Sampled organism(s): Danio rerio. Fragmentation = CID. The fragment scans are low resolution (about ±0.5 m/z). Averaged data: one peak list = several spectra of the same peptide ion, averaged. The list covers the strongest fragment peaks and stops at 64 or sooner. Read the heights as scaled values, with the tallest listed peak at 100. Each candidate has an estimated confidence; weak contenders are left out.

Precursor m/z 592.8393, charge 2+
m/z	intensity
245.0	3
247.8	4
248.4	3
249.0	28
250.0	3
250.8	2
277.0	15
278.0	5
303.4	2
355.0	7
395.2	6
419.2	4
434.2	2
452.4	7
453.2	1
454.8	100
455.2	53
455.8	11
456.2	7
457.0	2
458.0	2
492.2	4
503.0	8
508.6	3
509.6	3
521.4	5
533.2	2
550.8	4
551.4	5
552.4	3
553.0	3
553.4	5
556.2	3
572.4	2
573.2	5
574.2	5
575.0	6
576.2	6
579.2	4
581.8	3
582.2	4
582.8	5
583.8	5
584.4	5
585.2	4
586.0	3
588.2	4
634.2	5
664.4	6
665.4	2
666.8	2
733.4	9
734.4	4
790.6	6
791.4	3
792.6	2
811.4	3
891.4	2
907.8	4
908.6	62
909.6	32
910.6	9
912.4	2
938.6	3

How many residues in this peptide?
A total of 10 residues.

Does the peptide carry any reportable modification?
No modifications to list.

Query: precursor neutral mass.
First m/z − 1.00728, then × 2: 1183.664 Da.

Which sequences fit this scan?
YLPFLVGFTK
Probability correct: 0.99

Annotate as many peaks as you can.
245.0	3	unknown
247.8	4	unknown
248.4	3	unknown
249.0	28	a(2)
250.0	3	unknown
250.8	2	unknown
277.0	15	b(2)
278.0	5	unknown
303.4	2	unknown
355.0	7	unknown
395.2	6	y(3)
419.2	4	unknown
434.2	2	y(4)-H2O
452.4	7	y(4)
453.2	1	y(4) 13C
454.8	100	y(8)^2+
455.2	53	unknown
455.8	11	unknown
456.2	7	unknown
457.0	2	unknown
458.0	2	unknown
492.2	4	unknown
503.0	8	unknown
508.6	3	unknown
509.6	3	unknown
521.4	5	b(4)
533.2	2	unknown
550.8	4	unknown
551.4	5	y(5)
552.4	3	unknown
553.0	3	unknown
553.4	5	unknown
556.2	3	unknown
572.4	2	unknown
573.2	5	unknown
574.2	5	unknown
575.0	6	unknown
576.2	6	unknown
579.2	4	unknown
581.8	3	unknown
582.2	4	unknown
582.8	5	unknown
583.8	5	unknown
584.4	5	unknown
585.2	4	unknown
586.0	3	unknown
588.2	4	unknown
634.2	5	unknown
664.4	6	y(6)
665.4	2	y(6) 13C
666.8	2	unknown
733.4	9	b(6)
734.4	4	b(6) 13C
790.6	6	unknown
791.4	3	unknown
792.6	2	unknown
811.4	3	y(7)
891.4	2	unknown
907.8	4	unknown
908.6	62	y(8)
909.6	32	y(8) 13C
910.6	9	unknown
912.4	2	unknown
938.6	3	unknown